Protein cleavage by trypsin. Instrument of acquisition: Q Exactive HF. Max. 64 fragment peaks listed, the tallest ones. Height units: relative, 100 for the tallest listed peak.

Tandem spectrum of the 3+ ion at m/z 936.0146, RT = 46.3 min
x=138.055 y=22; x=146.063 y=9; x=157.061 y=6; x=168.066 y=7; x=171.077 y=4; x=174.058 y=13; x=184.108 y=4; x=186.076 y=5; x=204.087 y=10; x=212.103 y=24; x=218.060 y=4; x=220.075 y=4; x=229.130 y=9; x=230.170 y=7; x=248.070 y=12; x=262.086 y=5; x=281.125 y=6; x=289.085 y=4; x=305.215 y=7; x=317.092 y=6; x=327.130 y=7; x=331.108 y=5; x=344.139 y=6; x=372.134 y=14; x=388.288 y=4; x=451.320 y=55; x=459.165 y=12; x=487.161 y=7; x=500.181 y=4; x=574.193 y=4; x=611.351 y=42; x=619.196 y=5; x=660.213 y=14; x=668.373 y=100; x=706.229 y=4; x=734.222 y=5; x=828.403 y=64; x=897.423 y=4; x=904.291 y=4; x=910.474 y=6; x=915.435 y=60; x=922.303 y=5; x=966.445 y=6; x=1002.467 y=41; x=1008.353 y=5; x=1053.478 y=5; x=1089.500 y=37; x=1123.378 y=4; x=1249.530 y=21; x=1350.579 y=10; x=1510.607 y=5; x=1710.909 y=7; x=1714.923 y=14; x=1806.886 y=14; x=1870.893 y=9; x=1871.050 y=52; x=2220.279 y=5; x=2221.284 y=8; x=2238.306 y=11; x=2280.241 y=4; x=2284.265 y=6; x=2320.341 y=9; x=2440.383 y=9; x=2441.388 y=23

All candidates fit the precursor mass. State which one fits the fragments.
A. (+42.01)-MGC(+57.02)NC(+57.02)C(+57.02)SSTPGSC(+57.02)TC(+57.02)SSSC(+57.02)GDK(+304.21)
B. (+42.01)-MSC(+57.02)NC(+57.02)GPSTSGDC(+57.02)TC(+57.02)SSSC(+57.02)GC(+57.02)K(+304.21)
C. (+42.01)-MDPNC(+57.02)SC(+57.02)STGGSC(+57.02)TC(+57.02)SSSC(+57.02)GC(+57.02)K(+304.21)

Candidate C: (+42.01)-MDPNC(+57.02)SC(+57.02)STGGSC(+57.02)TC(+57.02)SSSC(+57.02)GC(+57.02)K(+304.21).

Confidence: 99%
Annotation:
- 451.32: y1+ +K(+304.21)
- 611.35: y2+ +C(+57.02)
- 668.37: y3+ +G
- 828.40: y4+ +C(+57.02)
- 915.44: y5+ +S
- 1002.47: y6+ +S
- 1089.50: y7+ +S
- 1249.53: y8+ +C(+57.02)
- 1350.58: y9+ +T
- 1510.61: y10+ +C(+57.02)
- 174.06: b1+ +(+42.01)-M
- 289.09: b2+ +D
- 500.18: b4+ +PN
- 660.21: b5+ +C(+57.02)
- 897.42: y5-H2O+
- 146.06: a1+
- 184.11: int. PN-CO
- 212.10: int. PN
- 218.06: int. C(+57.02)G
- 220.08: int. C(+57.02)S-CO
- 248.07: int. C(+57.02)S
- 262.09: int. C(+57.02)T
- 327.13: int. DPN
- 372.13: int. PNC(+57.02)
- 459.17: int. PNC(+57.02)S
- 487.16: int. DPNC(+57.02)
- 619.20: int. PNC(+57.02)SC(+57.02)
- 706.23: int. PNC(+57.02)SC(+57.02)S
- 305.22: whole tag